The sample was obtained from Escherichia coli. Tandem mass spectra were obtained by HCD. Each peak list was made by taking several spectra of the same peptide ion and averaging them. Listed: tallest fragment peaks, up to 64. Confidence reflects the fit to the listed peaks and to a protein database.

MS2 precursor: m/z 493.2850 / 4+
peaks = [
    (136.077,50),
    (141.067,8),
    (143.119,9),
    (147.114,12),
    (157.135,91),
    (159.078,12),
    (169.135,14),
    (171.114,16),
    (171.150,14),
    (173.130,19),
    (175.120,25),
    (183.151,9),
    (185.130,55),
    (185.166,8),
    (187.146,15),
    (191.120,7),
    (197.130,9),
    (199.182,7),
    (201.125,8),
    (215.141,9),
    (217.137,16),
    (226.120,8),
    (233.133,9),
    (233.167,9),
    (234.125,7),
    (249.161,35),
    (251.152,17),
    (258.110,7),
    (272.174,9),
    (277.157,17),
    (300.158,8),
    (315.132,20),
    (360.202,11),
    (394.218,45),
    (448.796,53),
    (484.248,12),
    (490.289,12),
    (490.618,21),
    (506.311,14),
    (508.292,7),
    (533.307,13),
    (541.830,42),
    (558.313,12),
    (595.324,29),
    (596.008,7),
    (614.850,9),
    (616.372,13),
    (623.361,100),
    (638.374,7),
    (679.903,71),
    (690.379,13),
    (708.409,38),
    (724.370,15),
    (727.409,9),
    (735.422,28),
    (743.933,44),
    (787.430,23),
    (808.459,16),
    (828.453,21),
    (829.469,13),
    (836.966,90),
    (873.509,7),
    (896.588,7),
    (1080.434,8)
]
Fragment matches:
y1 175.120
y2 272.174
y7 896.588
y7(2+) 448.796
y8(2+) 506.311
y9(2+) 541.830
y10(2+) 623.361
y11(2+) 679.903
y12(2+) 743.933
y13(2+) 808.459
y14(2+) 836.966
y14(3+) 558.313
y15(3+) 596.008
b2 185.130
y5-NH3 638.374
y10-NH3(2+) 614.850
y12-NH3(2+) 735.422
y14-NH3(2+) 828.453
a2 157.135
int(LG-CO) 143.119
int(LG) 171.114
int(LY-CO) 249.161
int(EQ) 258.110
int(LY) 277.157
int(LGE) 300.158
int(GEQ) 315.132
imm Y 136.077
Shortlist:
1. LALGEQLYADKIINRPR [very strong]
Modified residues: none; Chemical formula: C88H148N26O25; Calculated mass: 1969.1109 Da; Share of listed intensity explained: 63%; Bonds covered: 11 of 16; Taxon: Escherichia coli; Stretches of unproven order: L1-A2, K11-R15